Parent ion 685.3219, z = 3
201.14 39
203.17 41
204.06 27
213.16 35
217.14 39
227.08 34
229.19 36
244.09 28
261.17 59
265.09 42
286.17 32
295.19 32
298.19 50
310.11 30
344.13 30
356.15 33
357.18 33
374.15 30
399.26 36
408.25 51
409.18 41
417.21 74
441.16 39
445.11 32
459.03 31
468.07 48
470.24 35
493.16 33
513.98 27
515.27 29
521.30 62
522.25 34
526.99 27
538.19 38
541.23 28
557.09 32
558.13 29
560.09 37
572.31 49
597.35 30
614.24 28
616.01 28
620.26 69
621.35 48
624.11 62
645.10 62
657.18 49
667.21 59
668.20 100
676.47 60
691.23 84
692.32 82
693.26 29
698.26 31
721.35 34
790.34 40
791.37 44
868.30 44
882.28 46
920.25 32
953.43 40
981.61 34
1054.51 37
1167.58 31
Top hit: ESIPDMDADVLFYFTYK
Match confidence: 0.90
Other candidates: none found
Mods: none
Molecular formula: C96H136N18O30S
Mass error: +2.3 ppm
Backbone bonds with an ion: 6 of 16
Protein match: Probable siderophore-binding lipoprotein YfiY (yfiY, O31567)
Residues: 246-262
Protein's organism: Bacillus subtilis
Observed mass: 2052.944 Da
Ion assignments: 310.11 y2 +YK, 721.35 y5 +YFT, 868.30 y6 +F, 981.61 y7 +L, 691.23 y11++, 217.14 b2 +ES, 667.21 b12++, 541.23 y4-NH3 or y8++

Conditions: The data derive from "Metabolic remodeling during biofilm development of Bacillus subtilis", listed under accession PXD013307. Sample: Bacillus subtilis subsp. subtilis NCIB 3610 = ATCC 6051 = DSM 10. Experimental condition: strain: NCIB 3610; material: pellicle biofilm cells; time: 32 h. Cleaved with trypsin. Fragment ions were generated by HCD. Fragment m/z values are accurate only to about 0.5.